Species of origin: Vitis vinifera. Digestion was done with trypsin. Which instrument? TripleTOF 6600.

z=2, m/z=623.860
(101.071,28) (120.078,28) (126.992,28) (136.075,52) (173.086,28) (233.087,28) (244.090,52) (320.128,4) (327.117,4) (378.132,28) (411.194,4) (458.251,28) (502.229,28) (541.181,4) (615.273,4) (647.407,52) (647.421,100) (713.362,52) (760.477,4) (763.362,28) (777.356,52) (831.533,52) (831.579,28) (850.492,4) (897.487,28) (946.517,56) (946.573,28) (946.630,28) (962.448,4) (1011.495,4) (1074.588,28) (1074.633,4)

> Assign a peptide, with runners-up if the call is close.
TAQDALIFLVR [near certain]

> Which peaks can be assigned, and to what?
101.071 -> imm(Q), 120.078 -> imm(F), 173.086 -> b2, 647.421 -> y5, 713.362 -> b7, 760.477 -> y6, 831.533 -> y7, 946.573 -> y8, 1074.633 -> y9